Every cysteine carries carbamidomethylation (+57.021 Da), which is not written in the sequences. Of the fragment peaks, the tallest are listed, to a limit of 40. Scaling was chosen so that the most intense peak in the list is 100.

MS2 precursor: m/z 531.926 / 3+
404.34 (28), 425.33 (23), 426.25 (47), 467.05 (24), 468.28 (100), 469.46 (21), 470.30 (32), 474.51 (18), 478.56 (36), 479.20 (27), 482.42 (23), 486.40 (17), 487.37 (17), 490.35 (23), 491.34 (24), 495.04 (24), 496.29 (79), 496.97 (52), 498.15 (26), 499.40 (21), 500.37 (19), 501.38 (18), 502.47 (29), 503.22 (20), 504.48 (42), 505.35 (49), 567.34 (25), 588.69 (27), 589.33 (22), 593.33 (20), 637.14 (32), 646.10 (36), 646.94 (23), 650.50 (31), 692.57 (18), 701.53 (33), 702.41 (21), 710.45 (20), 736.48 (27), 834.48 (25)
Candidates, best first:
#1 SSQDHVDEEVFK(+8.01)R(+10.01) [very high, 99%]
Mods: a heavy SILAC label on K12 and a heavy SILAC label on R13
Molecular formula: C54[13C]12H102N14[15N]6O25
Matched intensity: 22%
Bond coverage: 6 of 12
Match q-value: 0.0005
From protein: Serine/threonine-protein kinase RIO1 (RIOK1, Q9BRS2)
Protein's organism: Homo sapiens
Measured neutral mass: 1592.756 Da
Peak identities:
  468.28 y(3)
  469.46 y(3) iso1
  567.34 y(4)
  588.69 y(9)++
  637.14 b(11)++
  646.10 y(10)++
  710.45 y(11)++

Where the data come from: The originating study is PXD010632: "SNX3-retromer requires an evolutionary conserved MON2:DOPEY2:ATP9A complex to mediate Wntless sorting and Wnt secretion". Sample from Homo sapiens. Sample conditions: strain: RPE-1; material: cell lysate; extract: GFP nanotrap immunoprecipitation; silac channels: GFP (light), GFP-SNX3 (medium), GFP-SNX12 (heavy). The protease used was trypsin. Spectra from LTQ Orbitrap Velos, fragmentation method CID. Fragment tolerance: 0.5 m/z.